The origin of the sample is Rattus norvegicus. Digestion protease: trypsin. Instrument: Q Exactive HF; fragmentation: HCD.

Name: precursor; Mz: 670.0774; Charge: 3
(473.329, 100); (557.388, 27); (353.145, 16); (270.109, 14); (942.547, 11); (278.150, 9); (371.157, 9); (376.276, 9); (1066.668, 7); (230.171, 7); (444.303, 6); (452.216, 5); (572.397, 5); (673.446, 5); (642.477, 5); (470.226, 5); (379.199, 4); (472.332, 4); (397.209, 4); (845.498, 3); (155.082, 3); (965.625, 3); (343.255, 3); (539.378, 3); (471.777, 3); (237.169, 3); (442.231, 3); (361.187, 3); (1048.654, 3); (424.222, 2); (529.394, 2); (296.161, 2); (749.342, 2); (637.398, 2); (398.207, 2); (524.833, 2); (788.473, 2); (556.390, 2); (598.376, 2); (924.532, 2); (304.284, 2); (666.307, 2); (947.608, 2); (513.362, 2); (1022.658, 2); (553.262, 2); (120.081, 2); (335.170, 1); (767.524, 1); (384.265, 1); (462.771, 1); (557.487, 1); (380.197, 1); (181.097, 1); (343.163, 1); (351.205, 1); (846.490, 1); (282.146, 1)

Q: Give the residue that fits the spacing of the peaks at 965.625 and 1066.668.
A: The distance between the peaks is 101.043, which fits the residue mass of threonine (T), 101.048.

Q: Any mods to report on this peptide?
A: Yes, it bears a TMT 6/10/11-plex tag on the N-terminus and a TMT 6/10/11-plex tag on K15.

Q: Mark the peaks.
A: 376.28 (y1) | 473.33 (y2) | 237.17 (y2 2+) | 572.40 (y3) | 673.45 (y4) | 788.47 (y5) | 845.50 (y6) | 942.55 (y7) | 471.78 (y7 2+) | 343.26 (b1) | 444.30 (b2) | 557.39 (b3) | 767.52 (b5) | 965.63 (b7) | 1066.67 (b8) | 924.53 (y7-H2O) | 462.77 (y7-H2O 2+) | 539.38 (b3-H2O) | 947.61 (b7-H2O) | 1048.65 (b8-H2O) | 529.39 (a3) | 155.08 (int. PG) | 270.11 (int. PGD) | 278.15 (int. PPT-H2O) | 296.16 (int. PPT) | 371.16 (int. TPGD) | 397.21 (int. PPTT) | 470.23 (int. PGDTV) | 230.17 (intact tag)

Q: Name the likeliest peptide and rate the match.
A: (+229.16)-LTLLPPTTPGDTVPK(+229.16) 99%

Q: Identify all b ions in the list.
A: b1, b2, b3, b5, b7 and b8.

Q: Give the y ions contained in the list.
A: y1, y2, y3, y4, y5, y6 and y7.